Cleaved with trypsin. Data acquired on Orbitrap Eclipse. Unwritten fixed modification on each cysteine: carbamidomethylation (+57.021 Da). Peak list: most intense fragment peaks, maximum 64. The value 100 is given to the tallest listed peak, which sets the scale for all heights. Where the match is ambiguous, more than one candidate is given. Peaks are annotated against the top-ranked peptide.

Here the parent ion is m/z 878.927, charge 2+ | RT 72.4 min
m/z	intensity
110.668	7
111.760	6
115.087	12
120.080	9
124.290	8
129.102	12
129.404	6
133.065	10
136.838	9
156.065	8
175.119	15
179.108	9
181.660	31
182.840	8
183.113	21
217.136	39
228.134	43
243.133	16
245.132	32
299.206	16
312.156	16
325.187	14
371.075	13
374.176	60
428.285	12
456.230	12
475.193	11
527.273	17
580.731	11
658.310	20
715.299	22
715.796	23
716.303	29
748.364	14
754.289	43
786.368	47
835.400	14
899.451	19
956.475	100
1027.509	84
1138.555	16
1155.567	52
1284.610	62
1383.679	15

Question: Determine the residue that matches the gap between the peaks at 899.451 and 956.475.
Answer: The spacing of 57.024 matches glycine (G), whose residue mass is 57.021.

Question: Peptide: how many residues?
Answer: 16 residues.

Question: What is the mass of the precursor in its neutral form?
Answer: From (m/z − 1.00728) × 2 we get 1755.839 Da.

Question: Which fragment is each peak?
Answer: 175.119 [y1]; 456.230 [y4]; 527.273 [y5]; 658.310 [y6]; 786.368 [y7]; 899.451 [y8]; 956.475 [y9]; 1027.509 [y10]; 1155.567 [y11]; 1284.610 [y12]; 1383.679 [y13]; 245.132 [b2]; 374.176 [b3]; 217.136 [a2]; 243.133 [int(LE)]

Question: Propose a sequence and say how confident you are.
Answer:
#1 MLEVEQAGIQMAGHSR - almost certain, 99%